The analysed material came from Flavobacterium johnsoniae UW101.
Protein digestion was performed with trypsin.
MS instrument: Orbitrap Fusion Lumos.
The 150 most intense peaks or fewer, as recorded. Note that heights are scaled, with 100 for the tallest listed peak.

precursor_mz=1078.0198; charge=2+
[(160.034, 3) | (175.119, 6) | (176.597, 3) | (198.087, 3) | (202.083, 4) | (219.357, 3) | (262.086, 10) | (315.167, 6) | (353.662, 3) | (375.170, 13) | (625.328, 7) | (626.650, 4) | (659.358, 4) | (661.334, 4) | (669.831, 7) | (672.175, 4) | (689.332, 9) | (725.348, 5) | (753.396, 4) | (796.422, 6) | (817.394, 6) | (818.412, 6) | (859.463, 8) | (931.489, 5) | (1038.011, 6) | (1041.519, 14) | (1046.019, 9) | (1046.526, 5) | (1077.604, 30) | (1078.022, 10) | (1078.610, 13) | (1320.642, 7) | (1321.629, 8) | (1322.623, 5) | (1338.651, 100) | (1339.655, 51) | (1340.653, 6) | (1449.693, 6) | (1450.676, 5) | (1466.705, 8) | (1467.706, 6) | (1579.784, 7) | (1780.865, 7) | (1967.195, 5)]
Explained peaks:
m/z 175.12: y(1) +R
m/z 659.36: y(5)
m/z 796.42: y(6) +H
m/z 1041.52: y(9) +GST
m/z 1338.65: y(12) +PAE
m/z 669.83: y(12)++
m/z 1466.71: y(13) +Q
m/z 1579.78: y(14) +L
m/z 1780.87: y(16) +SN
m/z 262.09: b(2) +M(ox)N
m/z 375.17: b(3) +L
m/z 689.33: b(6) +SNL
m/z 817.39: b(7) +Q
m/z 1320.64: y(12)-H2O
m/z 1321.63: y(12)-NH3
m/z 1449.69: y(13)-NH3
m/z 725.35: y(13)-NH3++
m/z 198.09: b(2)-CH4SO
m/z 625.33: b(6)-CH4SO
m/z 661.33: a(6)
m/z 1046.02: precursor-CH4SO++
m/z 1078.02: precursor++
m/z 202.08: int SN
m/z 315.17: int NLS
m/z 1046.53: precursor-CH4SO++ M+1
m/z 1322.62: y(12)-NH3 M+1
m/z 1339.66: y(12) M+1
m/z 1340.65: y(12) M+2
m/z 1467.71: y(13) M+1
Peptide: M(ox)NLSNLQPAEGSTHNQNKR
Estimated confidence: 0.99
Modified residues: oxidation on M1
Elemental formula: C86H143N31O32S
Cleavages seen: 9 of 18
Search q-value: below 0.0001
Residues the ladder does not order: M1-N2, S4-N5, P8-E10, G11-T13, N15-K18